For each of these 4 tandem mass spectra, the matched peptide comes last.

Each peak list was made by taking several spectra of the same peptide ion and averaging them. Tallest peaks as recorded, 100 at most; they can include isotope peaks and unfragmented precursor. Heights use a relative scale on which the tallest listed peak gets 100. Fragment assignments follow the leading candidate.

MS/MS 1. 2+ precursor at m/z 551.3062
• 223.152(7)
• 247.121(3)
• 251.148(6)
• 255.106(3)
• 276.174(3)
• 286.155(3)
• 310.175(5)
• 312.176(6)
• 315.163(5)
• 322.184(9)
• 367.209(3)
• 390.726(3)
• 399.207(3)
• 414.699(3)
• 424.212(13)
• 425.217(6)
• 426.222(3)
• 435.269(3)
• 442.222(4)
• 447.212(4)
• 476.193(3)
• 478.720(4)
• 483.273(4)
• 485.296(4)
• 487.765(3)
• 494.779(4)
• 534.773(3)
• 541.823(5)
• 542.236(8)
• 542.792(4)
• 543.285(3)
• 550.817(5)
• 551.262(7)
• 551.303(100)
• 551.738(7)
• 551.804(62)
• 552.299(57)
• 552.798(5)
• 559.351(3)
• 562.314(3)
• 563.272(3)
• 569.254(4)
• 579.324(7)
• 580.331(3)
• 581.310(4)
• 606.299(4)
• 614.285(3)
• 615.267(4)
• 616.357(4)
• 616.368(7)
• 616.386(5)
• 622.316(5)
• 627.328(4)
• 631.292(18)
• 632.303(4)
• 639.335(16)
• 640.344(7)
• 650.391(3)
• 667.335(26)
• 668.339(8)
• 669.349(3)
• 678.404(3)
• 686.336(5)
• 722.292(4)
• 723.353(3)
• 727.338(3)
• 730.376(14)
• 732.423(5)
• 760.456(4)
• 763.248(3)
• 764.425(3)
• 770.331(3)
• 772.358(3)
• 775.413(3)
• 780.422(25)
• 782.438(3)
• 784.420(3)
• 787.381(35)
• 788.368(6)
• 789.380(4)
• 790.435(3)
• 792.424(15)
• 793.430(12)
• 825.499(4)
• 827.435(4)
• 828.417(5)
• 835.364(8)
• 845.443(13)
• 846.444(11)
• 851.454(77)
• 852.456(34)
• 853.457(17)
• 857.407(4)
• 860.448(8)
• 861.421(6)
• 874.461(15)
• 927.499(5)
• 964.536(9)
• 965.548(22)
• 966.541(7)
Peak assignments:
310.175  y2+
424.212  y4+
667.335  y7+
780.422  y8+
390.726  y8++
851.454  y9+
964.536  y10+
251.148  b2+
322.184  b3+
435.269  b4+
579.324  b6+
678.404  b7+
792.424  b9+
563.272  y6-NH3+
223.152  a2+
650.391  a7+
764.425  a9+
542.792  parent-NH3++
551.303  parent++
425.217  y4+ isotope
426.222  y4+ 2nd isotope
543.285  parent-NH3++ isotope
551.804  parent++ isotope
552.299  parent++ 2nd isotope
552.798  parent++ 3rd isotope
580.331  b6+ isotope
668.339  y7+ isotope
669.349  y7+ 2nd isotope
793.430  b9+ isotope
852.456  y9+ isotope
853.457  y9+ 2nd isotope
Possible peptides:
  HIAISGVGGYK: near certain, 99%
Mods: none
Elemental formula: C50H80N14O14
Share of listed intensity explained: 57%
Order not shown by the fragments: S5-G6, Y10-K11

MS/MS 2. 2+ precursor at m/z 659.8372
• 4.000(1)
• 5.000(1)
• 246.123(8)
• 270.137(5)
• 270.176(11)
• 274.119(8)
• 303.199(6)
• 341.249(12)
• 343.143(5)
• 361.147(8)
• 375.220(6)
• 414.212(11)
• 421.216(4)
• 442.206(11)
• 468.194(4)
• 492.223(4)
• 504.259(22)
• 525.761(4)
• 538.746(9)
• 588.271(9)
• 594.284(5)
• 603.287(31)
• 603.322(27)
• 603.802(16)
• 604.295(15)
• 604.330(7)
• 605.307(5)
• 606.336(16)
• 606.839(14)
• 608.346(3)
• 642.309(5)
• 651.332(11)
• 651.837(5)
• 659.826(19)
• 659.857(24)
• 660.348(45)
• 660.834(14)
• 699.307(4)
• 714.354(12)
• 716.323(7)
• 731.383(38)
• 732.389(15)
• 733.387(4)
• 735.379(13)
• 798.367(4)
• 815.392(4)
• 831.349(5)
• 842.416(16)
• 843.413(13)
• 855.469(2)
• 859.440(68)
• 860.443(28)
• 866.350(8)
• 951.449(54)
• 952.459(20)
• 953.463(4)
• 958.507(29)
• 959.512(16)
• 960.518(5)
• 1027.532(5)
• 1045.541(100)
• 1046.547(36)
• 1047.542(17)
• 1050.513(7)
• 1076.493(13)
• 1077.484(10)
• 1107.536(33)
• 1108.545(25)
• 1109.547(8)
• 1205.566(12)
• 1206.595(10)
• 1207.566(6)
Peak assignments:
375.220  y3+
504.259  y4+
603.322  y5+
731.383  y6+
859.440  y7+
958.507  y8+
1045.541  y9+
1205.566  y10+
603.287  y10++
274.119  b2+
361.147  b3+
588.271  b5+
716.323  b6+
815.392  b7+
714.354  y6-NH3+
842.416  y7-NH3+
421.216  y7-H2O++
1027.532  y9-H2O+
594.284  y10-H2O++
343.143  b3-H2O+
442.206  b4-H2O+
699.307  b6-NH3+
798.367  b7-NH3+
246.123  a2+
659.826  parent++
604.330  y5+ isotope
732.389  y6+ isotope
733.387  y6+ 2nd isotope
843.413  y7-NH3+ isotope
860.443  y7+ isotope
959.512  y8+ isotope
960.518  y8+ 2nd isotope
1046.547  y9+ isotope
1047.542  y9+ 2nd isotope
Possible peptides:
  LC(cam)SVQQVEEVK: near certain, 99%
Mods: carbamidomethylation on C2
Elemental formula: C55H95N15O20S
Share of listed intensity explained: 57%
Order not shown by the fragments: E9-K11

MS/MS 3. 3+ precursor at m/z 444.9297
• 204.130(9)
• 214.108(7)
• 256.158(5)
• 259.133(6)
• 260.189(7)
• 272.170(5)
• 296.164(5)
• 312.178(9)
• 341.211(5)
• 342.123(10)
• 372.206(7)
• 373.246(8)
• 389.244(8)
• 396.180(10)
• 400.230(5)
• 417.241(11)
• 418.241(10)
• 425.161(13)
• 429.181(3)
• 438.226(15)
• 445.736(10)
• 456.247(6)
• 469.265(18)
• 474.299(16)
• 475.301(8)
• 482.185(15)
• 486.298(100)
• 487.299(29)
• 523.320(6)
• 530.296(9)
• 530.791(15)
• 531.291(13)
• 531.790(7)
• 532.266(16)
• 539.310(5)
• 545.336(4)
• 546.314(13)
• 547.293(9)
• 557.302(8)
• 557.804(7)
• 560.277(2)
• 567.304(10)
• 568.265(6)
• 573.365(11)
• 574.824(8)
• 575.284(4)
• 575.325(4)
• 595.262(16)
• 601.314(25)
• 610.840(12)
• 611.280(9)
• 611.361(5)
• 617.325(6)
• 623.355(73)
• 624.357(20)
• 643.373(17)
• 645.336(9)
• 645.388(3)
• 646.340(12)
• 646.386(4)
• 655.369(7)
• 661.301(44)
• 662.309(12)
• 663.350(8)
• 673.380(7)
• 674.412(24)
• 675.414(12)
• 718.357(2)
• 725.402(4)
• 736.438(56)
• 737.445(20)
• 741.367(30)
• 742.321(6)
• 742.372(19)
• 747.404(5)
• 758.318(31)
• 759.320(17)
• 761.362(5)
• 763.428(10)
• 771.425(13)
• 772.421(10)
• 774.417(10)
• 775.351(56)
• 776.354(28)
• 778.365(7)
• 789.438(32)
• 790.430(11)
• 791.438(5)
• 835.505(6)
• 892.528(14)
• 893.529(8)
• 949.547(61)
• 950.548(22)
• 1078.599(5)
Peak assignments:
389.244  y3+
486.298  y4+
623.355  y5+
312.178  y5++
736.438  y6+
835.505  y7+
892.528  y8+
949.547  y9+
539.310  y10++
574.824  y11++
530.296  y10-H2O++
530.791  y10-NH3++
487.299  y4+ isotope
531.291  y10-NH3++ isotope
531.790  y10-NH3++ 2nd isotope
575.325  y11++ isotope
624.357  y5+ isotope
737.445  y6+ isotope
893.529  y8+ isotope
950.548  y9+ isotope
Possible peptides:
  IAAQGGVIHPITR: near certain, 99%
Mods: none
Elemental formula: C59H101N19O16
Share of listed intensity explained: 37%
Order not shown by the fragments: I1-A2, I11-R13

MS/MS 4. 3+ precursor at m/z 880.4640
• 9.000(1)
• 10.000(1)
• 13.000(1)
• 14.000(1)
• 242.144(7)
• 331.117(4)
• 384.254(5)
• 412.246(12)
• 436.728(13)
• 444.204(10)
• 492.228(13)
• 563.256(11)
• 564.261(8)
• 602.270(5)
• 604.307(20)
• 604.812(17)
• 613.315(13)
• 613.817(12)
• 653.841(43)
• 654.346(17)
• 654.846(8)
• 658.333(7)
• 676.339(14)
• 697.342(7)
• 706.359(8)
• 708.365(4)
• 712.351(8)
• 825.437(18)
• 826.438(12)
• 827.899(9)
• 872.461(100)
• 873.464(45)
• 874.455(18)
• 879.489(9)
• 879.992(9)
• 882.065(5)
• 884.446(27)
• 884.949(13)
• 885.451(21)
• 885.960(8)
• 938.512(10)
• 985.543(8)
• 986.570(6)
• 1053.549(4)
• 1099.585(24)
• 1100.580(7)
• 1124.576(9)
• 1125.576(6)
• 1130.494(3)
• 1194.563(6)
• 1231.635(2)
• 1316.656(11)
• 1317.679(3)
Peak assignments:
492.228  y4+
563.256  y5+
676.339  y6+
872.461  y8+
436.728  y8++
985.543  y9+
1099.585  y10+
658.333  y12++
242.144  b2+
412.246  b4+
712.351  b7+
825.437  b8+
938.512  b9+
1053.549  b10+
1124.576  b11+
384.254  a4+
874.455  parent-H2O+++
331.117  SEN internal
444.204  SENL internal
564.261  y5+ isotope
826.438  b8+ isotope
873.464  y8+ isotope
1100.580  y10+ isotope
1125.576  b11+ isotope
Possible peptides:
  IQAVGDQILDATVSENLPVLATDEK: near certain, 99%
Mods: none
Elemental formula: C114H191N29O42
Share of listed intensity explained: 56%
Order not shown by the fragments: I1-Q2, A3-V4, G5-Q7, T12-V13, S14-E15, P18-V19, T22-K25

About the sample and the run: The origin of the sample is Zea mays. Tandem mass spectra were obtained by CID.